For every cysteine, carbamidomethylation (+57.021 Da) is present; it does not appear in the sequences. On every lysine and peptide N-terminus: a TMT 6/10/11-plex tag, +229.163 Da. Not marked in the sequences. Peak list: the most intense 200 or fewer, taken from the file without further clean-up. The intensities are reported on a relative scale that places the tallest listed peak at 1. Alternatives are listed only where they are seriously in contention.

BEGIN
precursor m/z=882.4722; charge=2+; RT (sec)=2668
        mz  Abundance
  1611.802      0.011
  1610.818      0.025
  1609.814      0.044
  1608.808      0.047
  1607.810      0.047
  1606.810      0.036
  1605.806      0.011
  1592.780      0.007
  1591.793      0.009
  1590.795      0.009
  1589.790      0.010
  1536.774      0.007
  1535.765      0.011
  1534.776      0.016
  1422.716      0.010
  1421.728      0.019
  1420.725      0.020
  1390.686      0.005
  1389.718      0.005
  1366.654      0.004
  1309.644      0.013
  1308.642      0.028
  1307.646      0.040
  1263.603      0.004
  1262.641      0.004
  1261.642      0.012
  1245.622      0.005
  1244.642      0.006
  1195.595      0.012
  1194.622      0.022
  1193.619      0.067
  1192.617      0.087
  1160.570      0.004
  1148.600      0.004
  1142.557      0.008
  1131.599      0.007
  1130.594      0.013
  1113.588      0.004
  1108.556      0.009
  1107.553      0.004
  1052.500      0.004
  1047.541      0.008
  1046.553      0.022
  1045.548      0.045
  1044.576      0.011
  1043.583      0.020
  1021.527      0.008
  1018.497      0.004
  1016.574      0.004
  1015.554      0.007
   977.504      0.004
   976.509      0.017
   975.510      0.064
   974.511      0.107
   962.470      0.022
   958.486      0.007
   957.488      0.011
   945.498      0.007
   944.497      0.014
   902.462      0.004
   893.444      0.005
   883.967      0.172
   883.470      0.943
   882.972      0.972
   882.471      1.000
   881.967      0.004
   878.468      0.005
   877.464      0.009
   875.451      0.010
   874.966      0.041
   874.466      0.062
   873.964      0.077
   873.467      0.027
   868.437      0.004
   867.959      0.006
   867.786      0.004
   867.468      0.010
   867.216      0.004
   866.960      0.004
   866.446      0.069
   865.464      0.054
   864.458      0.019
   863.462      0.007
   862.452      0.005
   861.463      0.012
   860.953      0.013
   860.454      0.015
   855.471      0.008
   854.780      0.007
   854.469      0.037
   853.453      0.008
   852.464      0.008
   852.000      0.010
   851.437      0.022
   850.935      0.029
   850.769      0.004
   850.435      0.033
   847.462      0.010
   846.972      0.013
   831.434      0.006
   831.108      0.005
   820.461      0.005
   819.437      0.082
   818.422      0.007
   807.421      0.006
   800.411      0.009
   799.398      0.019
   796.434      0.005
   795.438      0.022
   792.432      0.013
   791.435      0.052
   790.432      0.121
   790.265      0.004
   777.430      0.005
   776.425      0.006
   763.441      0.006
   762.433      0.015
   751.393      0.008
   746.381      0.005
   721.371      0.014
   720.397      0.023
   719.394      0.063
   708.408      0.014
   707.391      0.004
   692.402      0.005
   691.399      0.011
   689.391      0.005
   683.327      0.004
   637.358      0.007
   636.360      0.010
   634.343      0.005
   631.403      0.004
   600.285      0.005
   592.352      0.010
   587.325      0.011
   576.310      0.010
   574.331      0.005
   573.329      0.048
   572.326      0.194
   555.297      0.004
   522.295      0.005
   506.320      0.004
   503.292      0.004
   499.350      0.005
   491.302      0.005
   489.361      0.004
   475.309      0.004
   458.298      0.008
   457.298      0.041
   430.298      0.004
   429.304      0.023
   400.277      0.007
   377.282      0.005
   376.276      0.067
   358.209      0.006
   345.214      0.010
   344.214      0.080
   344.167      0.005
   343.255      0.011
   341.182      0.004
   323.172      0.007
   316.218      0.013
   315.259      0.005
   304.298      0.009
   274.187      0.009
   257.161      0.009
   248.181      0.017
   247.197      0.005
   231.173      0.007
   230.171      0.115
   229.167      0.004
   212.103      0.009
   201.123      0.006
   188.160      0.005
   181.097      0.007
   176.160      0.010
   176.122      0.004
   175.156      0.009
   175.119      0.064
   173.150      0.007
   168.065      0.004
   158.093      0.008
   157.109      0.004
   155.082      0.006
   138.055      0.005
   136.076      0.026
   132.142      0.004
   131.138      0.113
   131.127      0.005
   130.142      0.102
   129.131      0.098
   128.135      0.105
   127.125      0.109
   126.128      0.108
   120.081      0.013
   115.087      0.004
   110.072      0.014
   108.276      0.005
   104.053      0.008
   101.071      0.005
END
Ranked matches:
  NLDFAPGVSMQTVR	0.99
Modified residues: only the fixed ones | Elemental formula: C74[13C]4H127N20[15N]O23S | Share of listed intensity explained: 80% | Backbone bonds with an ion: 13 of 13 | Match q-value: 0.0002
Annotated peaks: [(882.47, "precursor++"), (882.97, "precursor++ isotope"), (883.47, "precursor++ 2nd isotope"), (572.33, "b3+"), (883.97, "precursor++ 3rd isotope"), (790.43, "b5+"), (230.17, "intact tag"), (131.14, "reporter ion"), (127.13, "reporter ion"), (126.13, "reporter ion"), (974.51, "y9+"), (128.14, "reporter ion"), (130.14, "reporter ion"), (129.13, "reporter ion"), (1192.62, "y11+"), (344.21, "b1+"), (873.96, "precursor-NH3++"), (1193.62, "y11+ isotope"), (975.51, "y9+ isotope"), (175.12, "y1+"), (719.39, "b4+"), (874.47, "precursor-NH3++ isotope"), (791.44, "b5+ isotope"), (573.33, "b3+ isotope"), (1045.55, "y10+"), (874.97, "precursor-NH3++ 2nd isotope"), (457.30, "b2+"), (1307.65, "y12+"), (1308.64, "y12+ isotope"), (873.47, "precursor-H2O++"), (429.30, "a2+"), (720.40, "b4+ isotope"), (1046.55, "y10+ isotope"), (1194.62, "y11+ 2nd isotope"), (1043.58, "b8+"), (1420.73, "y13+"), (1421.73, "y13+ isotope"), (976.51, "y9+ 2nd isotope"), (762.43, "a5+"), (721.37, "y6+"), (944.50, "b7+"), (1130.59, "b9+"), (1309.64, "y12+ 2nd isotope"), (120.08, "imm F"), (316.22, "a1+"), (792.43, "b5+ 2nd isotope"), (1261.64, "b10+"), (691.40, "a4+"), (957.49, "y9-NH3+"), (345.21, "b1+ isotope"), (257.16, "y2-NH3+"), (274.19, "y2+"), (877.46, "y8+"), (104.05, "imm M"), (158.09, "y1-NH3+"), (458.30, "b2+ isotope"), (231.17, "intact tag isotope"), (1131.60, "b9+ isotope"), (958.49, "y9-NH3+ isotope"), (945.50, "b7+ isotope"), (358.21, "y3-NH3+"), (1244.64, "b10-NH3+"), (155.08, "PG internal"), (201.12, "TV internal"), (763.44, "a5+ isotope"), (634.34, "y5+"), (101.07, "imm Q"), (878.47, "y8+ isotope"), (600.29, "PGVSMQ internal"), (1389.72, "b11+"), (574.33, "b3+ 2nd isotope"), (692.40, "a4+ isotope"), (1262.64, "b10+ isotope"), (132.14, "reporter ion isotope"), (341.18, "PGVS internal"), (977.50, "y9+ 3rd isotope"), (503.29, "y4+"), (1113.59, "b9-NH3+"), (555.30, "b3-NH3+"), (157.11, "y1-H2O+"), (176.12, "y1+ isotope")]

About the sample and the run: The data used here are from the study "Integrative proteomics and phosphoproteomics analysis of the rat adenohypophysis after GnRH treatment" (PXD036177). The sample is from Rattus norvegicus. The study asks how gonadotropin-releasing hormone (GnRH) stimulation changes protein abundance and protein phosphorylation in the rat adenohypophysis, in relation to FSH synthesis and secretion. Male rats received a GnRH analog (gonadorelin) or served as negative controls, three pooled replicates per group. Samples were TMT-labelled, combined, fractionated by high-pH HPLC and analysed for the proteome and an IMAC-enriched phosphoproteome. Sample details: material: adenohypophysis; multiplexed conditions: negative control and GnRH (gonadorelin) treated. The proteins had been digested by trypsin. The instrument in this experiment was Q Exactive HF; ions were fragmented by HCD.